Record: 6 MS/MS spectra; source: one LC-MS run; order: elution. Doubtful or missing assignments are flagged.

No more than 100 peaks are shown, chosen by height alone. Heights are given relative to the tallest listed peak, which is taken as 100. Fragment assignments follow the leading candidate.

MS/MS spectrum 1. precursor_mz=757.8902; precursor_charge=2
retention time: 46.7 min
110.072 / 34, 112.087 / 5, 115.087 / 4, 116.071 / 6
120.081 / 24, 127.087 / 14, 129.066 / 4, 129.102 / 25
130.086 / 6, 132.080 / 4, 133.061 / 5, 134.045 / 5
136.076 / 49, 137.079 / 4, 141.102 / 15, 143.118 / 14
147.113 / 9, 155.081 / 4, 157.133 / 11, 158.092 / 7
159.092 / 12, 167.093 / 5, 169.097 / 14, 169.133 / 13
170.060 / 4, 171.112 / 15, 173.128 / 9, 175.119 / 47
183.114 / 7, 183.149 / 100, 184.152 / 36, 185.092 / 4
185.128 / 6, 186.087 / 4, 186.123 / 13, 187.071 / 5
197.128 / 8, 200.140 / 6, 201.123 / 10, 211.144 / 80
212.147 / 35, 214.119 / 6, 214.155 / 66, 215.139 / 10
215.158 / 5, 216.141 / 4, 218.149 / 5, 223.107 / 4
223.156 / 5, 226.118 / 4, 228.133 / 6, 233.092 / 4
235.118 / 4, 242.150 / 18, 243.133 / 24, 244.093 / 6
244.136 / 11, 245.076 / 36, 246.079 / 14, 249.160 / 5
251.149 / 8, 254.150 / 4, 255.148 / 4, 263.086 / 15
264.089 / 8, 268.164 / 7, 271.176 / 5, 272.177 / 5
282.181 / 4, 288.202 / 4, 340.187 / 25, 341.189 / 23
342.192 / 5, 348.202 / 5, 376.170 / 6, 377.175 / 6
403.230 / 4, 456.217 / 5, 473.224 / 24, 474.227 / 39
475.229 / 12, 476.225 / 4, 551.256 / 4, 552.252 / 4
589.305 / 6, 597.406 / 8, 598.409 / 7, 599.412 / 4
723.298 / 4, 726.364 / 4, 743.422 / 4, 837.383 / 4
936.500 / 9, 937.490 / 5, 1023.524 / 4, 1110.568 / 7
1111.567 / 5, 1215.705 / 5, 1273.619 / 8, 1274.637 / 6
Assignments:
175.12: y1 +R
476.23: y3 +WD
589.31: y4 +I
726.36: y5 +H
936.50: y7 +PI
1023.52: y8 +S
1110.57: y9 +S
1273.62: y10 +Y
129.07: b1 +(+57.02)-A
242.15: b2 +L
158.09: y1-NH3
474.23: b4-H2O
214.16: a2
348.20: int PIH
552.25: int HIWD
110.07: imm H
112.09: imm R-NH3
136.08: imm Y
159.09: imm W
137.08: imm Y M+1
215.16: a2 M+1
475.23: b4-H2O M+1
1111.57: y9 M+1
First choice: (+57.02)-ALYSSPIHIWDR - moderate, 80%

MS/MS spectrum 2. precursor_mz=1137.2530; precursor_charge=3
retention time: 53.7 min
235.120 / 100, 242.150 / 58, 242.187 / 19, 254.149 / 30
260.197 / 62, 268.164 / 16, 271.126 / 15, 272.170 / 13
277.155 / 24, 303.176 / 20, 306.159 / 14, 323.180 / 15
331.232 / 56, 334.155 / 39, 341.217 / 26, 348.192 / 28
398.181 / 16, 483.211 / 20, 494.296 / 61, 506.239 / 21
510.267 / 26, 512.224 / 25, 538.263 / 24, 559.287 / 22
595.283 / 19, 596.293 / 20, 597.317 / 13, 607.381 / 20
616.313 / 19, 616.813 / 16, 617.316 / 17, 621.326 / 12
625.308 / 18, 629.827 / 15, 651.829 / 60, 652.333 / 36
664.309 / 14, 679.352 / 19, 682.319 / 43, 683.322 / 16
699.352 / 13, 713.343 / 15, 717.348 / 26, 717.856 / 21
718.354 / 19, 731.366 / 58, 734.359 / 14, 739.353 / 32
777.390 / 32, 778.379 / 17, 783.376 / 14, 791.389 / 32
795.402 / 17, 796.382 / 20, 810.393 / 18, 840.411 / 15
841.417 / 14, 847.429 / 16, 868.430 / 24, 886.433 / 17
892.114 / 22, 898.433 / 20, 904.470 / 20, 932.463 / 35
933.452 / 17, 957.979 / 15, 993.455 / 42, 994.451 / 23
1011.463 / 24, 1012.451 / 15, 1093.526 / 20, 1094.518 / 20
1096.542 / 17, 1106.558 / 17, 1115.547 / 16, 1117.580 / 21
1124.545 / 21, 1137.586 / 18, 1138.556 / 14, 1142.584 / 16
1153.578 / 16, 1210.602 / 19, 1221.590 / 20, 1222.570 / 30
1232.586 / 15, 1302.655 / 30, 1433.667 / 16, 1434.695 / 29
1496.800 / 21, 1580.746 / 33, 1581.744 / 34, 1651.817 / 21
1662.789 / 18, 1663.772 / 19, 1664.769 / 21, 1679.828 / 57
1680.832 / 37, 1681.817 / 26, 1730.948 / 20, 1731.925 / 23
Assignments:
260.20: y2 +LK
331.23: y3 +A
494.30: y4 +Y
607.38: y5 +I
1496.80: y13
1730.95: y15 +PH
538.26: b5
595.28: b6 +G
682.32: b7 +S
795.40: b8 +L
932.46: b9 +H
1117.58: b10 +K(+57.02)
559.29: b10^2+
616.31: b11^2+ +N
1302.66: b12 +A
651.83: b12^2+
1433.67: b13 +M
717.35: b13^2+
1580.75: b14 +F
1679.83: b15 +V
840.41: b15^2+
242.19: y2-H2O
254.15: b3-H2O
664.31: b7-H2O
777.39: b8-H2O
1662.79: b15-NH3
510.27: a5
348.19: int IYA
398.18: int PHY
512.22: int PHYN
625.31: int PHYNL
739.35: int PHYNLN
616.81: b11^2+ M+1
617.32: b11^2+ M+2
652.33: b12^2+ M+1
683.32: b7 M+1
717.86: b13^2+ M+1
718.35: b13^2+ M+2
1581.74: b14 M+1
1680.83: b15 M+1
First choice: LSAEHGSLHK(+57.02)NAMFVPHYNLNANSIIYALK - moderate, 80% / LSAEHGSLH(+57.02)KNAMFVPHYNLNANSIIYALK - very weak, 5%

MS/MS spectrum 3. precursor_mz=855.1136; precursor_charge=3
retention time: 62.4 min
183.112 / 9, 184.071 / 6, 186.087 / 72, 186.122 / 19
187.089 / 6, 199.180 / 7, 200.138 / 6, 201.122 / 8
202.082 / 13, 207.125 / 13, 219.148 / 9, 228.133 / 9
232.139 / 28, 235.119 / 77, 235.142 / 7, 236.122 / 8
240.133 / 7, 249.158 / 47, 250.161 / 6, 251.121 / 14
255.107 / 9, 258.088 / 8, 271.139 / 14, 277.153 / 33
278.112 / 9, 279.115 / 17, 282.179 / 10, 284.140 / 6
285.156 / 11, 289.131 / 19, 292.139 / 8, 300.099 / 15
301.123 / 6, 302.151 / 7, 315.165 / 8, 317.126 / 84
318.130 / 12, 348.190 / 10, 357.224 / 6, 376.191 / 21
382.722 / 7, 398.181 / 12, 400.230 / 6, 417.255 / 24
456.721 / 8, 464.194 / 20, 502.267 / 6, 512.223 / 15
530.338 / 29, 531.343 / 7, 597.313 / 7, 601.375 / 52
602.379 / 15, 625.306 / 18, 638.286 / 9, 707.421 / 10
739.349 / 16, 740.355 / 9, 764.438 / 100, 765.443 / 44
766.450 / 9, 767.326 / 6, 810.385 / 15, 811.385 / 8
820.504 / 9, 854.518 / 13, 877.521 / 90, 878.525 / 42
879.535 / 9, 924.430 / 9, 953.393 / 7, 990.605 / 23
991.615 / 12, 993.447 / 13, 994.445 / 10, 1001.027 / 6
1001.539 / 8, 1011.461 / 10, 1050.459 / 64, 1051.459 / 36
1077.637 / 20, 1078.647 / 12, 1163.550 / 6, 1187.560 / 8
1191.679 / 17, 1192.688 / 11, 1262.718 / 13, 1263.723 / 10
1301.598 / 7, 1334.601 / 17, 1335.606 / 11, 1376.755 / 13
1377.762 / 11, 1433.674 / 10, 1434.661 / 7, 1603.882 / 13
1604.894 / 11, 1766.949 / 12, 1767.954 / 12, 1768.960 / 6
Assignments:
232.14: y2 +GR
417.26: y3 +K(+57.02)
530.34: y4 +L
601.38: y5 +A
764.44: y6 +Y
382.72: y6^2+
877.52: y7 +I
990.61: y8 +I
1077.64: y9 +S
1191.68: y10 +N
1262.72: y11 +A
1376.76: y12 +N
1603.88: y14 +NL
1766.95: y15 +Y
1001.03: y17^2+ +PH
186.09: b2 +NA
317.13: b3 +M
464.19: b4 +F
1187.56: b10
1301.60: b11 +N
400.23: y3-NH3
300.10: b3-NH3
289.13: a3
183.11: int SI-H2O
184.07: int NS-H2O
200.14: int NL-CO
201.12: int SI
202.08: int NS
228.13: int NL
235.12: int PH
249.16: int IY-CO
251.12: int MF-CO
277.15: int IY
278.11: int YN
279.12: int MF
315.17: int NSI
348.19: int IYA
398.18: int PHY
512.22: int PHYN
625.31: int PHYNL
739.35: int PHYNLN
187.09: b2 M+1
236.12: int PH M+1
250.16: int IY-CO M+1
318.13: b3 M+1
531.34: y4 M+1
602.38: y5 M+1
740.36: int PHYNLN M+1
765.44: y6 M+1
766.45: y6 M+2
878.53: y7 M+1
879.54: y7 M+2
991.62: y8 M+1
1078.65: y9 M+1
1192.69: y10 M+1
1263.72: y11 M+1
1377.76: y12 M+1
1604.89: y14 M+1
1767.95: y15 M+1
1768.96: y15 M+2
First choice: NAMFVPHYNLNANSIIYALK(+57.02)GR - very weak, 35% / NAMFVPHYNLNANSILYALK(+57.02)GR - very weak, 35%

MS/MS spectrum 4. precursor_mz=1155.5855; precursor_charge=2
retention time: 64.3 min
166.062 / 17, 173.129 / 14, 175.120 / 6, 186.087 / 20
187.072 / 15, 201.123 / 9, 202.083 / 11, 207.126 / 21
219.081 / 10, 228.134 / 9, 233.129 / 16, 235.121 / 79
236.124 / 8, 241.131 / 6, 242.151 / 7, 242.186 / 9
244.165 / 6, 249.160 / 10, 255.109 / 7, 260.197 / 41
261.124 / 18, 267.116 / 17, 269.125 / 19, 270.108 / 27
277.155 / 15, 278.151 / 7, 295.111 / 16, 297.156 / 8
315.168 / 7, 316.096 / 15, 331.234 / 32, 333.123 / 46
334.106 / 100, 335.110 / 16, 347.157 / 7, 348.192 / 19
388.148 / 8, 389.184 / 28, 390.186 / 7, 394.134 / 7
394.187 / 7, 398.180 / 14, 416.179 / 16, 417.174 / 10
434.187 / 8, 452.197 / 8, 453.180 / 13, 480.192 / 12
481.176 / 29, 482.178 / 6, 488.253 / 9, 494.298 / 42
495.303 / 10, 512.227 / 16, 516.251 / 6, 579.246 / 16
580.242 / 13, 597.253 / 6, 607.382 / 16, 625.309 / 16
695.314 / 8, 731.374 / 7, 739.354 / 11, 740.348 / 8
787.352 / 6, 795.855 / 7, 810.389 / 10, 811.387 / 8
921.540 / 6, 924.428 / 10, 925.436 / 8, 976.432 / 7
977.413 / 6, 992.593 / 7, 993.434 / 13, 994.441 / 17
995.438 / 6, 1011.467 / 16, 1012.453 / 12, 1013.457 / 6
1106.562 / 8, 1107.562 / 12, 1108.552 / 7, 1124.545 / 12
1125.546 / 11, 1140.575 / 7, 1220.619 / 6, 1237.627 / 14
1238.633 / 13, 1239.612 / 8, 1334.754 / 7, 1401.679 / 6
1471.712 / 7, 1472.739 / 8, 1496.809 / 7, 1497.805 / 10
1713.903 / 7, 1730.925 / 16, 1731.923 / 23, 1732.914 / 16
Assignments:
260.20: y2 +LK
331.23: y3 +A
494.30: y4 +Y
607.38: y5 +I
921.54: y8 +NSI
1496.81: y13
1730.93: y15 +PH
187.07: b2 +N(+0.98)A
334.11: b3 +M(+15.99)
481.18: b4 +F
580.24: b5 +V
977.41: b8 +PHY
695.31: b12^2+
795.86: b14^2+ +NS
242.19: y2-H2O
1713.90: y15-NH3
270.11: b3-CH4SO
316.10: b3-H2O
453.18: a4
297.16: int NSI-H2O
315.17: int NSI
348.19: int IYA
398.18: int PHY
512.23: int PHYN
625.31: int PHYNL
739.35: int PHYNLN
335.11: b3 M+1
482.18: b4 M+1
495.30: y4 M+1
1497.81: y13 M+1
1731.92: y15 M+1
1732.91: y15 M+2
First choice: N(+0.98)AM(+15.99)FVPHYNLNANSIIYALK - weak, 45% / N(+0.98)AM(+15.99)FVPHYNLNANSILYALK - weak, 45%

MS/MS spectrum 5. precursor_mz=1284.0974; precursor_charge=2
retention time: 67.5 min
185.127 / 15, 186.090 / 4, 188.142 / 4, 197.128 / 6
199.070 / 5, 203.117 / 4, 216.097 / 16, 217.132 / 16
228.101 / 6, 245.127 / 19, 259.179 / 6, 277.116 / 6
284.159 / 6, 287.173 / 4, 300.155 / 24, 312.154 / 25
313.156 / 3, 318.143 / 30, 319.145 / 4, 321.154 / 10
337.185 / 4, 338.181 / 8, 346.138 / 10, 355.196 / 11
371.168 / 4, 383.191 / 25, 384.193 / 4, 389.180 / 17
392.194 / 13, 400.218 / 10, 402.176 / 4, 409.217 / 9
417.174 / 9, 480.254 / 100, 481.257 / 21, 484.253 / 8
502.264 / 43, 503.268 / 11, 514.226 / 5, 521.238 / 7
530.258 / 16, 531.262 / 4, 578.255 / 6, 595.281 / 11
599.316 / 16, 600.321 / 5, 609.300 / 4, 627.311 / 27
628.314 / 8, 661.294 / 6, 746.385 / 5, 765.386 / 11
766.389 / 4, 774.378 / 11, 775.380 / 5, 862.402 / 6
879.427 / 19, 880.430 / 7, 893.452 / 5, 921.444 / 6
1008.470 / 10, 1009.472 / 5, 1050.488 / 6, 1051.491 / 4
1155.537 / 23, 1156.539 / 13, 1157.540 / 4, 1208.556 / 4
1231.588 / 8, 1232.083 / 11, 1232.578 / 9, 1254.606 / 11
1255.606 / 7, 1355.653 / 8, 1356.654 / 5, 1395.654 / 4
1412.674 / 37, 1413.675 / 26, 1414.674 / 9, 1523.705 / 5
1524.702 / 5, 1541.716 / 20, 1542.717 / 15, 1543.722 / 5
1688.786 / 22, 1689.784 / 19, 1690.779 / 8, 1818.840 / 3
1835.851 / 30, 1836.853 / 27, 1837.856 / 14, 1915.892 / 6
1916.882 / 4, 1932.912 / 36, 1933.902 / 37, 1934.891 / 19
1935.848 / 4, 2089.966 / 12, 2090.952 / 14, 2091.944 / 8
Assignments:
338.18: y2 +YR
409.22: y3 +A
480.25: y4 +A
595.28: y5 +D
765.39: y7 +GI
879.43: y8 +N
1008.47: y9 +E
1155.54: y10 +F
1254.61: y11 +V
1355.65: y12 +T
1541.72: y14 +EG
1835.85: y16 +FF
1932.91: y17 +P
185.13: b2 +IA
300.16: b3 +D
321.15: y2-NH3
392.19: y3-NH3
578.26: y5-NH3
862.40: y8-NH3
1395.65: y13-NH3
1523.71: y14-H2O
1818.84: y16-NH3
1915.89: y17-NH3
217.13: int FP-CO
245.13: int FP
277.12: int FE
521.24: int PFFE
481.26: y4 M+1
766.39: y7 M+1
880.43: y8 M+1
1009.47: y9 M+1
1156.54: y10 M+1
1157.54: y10 M+2
1255.61: y11 M+1
1356.65: y12 M+1
1524.70: y14-H2O M+1
1542.72: y14 M+1
1543.72: y14 M+2
1836.85: y16 M+1
1837.86: y16 M+2
1916.88: y17-NH3 M+1
1933.90: y17 M+1
1934.89: y17 M+2
First choice: IADM(+57.02)FPFFEGTVFENGIDAAYR - moderate, 70%

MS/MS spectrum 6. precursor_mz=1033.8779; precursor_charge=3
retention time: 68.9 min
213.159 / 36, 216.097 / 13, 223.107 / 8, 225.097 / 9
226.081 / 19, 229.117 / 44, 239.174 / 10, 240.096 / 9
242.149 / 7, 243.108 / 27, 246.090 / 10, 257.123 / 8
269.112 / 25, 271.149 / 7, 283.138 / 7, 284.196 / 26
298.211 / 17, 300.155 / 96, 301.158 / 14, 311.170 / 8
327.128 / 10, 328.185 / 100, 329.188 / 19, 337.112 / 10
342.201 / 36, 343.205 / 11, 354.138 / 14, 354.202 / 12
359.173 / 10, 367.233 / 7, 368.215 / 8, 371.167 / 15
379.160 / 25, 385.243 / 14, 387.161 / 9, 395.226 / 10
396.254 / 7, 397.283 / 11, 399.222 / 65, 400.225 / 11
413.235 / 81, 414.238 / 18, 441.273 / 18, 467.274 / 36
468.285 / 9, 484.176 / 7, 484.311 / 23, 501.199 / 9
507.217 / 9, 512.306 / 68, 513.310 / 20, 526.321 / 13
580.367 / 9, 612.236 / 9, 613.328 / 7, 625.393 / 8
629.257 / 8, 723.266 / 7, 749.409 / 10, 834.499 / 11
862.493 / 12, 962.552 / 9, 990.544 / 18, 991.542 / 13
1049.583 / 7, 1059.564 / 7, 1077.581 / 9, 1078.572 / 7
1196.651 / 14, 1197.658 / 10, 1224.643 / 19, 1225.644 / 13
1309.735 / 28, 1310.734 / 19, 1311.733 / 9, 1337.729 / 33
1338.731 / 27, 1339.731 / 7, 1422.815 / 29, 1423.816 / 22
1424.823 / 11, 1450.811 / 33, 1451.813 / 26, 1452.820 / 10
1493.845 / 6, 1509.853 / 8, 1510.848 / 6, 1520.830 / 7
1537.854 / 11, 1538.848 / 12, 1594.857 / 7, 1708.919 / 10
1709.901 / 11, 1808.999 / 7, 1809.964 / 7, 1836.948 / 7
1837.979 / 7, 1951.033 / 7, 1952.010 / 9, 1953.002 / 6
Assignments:
269.11: y2 +SY
213.16: b2 +VL
328.19: b3 +D
441.27: b4 +L
512.31: b5 +A
625.39: b6 +I
379.16: y3-H2O
507.22: y4-H2O
484.31: a5
329.19: b3 M+1
513.31: b5 M+1
First choice: VLDLAIPVNRPGQLQSFLLSGNQNQQSY - strong, 90%
Molecular formula: C137H219N39O43
Precursor mass error: -1.0 ppm
Order not shown by the fragments: V1-L2, P7-Q26, S27-Y28

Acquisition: The peptides come from proteins digested with trypsin. The data were collected using HCD fragmentation.